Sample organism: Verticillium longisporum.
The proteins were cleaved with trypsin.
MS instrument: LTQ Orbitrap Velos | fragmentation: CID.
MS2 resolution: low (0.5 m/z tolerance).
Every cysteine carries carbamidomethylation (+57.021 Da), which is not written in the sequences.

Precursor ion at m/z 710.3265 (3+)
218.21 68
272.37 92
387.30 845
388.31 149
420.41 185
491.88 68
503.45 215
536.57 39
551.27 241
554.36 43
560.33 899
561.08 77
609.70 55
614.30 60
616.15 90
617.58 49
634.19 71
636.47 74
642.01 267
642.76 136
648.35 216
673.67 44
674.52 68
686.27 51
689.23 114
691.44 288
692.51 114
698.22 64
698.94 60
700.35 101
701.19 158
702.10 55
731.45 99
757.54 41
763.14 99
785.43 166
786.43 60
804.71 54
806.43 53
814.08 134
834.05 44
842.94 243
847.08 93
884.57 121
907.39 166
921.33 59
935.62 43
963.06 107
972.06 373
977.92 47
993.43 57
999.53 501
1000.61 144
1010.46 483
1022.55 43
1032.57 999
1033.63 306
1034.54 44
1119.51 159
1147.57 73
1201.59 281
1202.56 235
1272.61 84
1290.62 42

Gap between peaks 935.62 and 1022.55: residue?
It works out to 86.93, which fits serine (S) (residue mass 87.03).

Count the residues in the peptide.
Number of residues: 18.

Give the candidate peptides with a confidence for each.
SVEECNKYPSGM[Oxidation]DITNIR
Conf.: 99%

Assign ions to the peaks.
560.33 is y10^2+, 1010.46 is b8, 972.06 is y16^2+, 642.01 is y11^2+, 842.94 is y14^2+, 551.27 is y10-H2O^2+, 648.35 is y16^3+, 503.45 is y4, 907.39 is y15^2+, 1119.51 is y10, 701.19 is b6-H2O, 814.08 is b14^2+, 963.06 is y16-H2O^2+, 731.45 is y6, 763.14 is y13^2+, 921.33 is b16^2+, 993.43 is b8-NH3, 702.10 is b6-H2O 13C, 977.92 is b17^2+, 834.05 is y14-H2O^2+, 554.36 is b9^2+, 935.62 is y8, 1022.55 is y9, 757.54 is b13^2+

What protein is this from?
galacturonan 1,4-alpha-galacturonidase (BN1723_001487, A0A0G4KF61), residues 355 to 372.

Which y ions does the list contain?
y4, y6, y8, y9, y10, y11, y13, y14, y15 and y16.

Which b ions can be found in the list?
b8, b9, b13, b14, b16 and b17.

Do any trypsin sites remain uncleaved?
Missed sites: 1, after K7.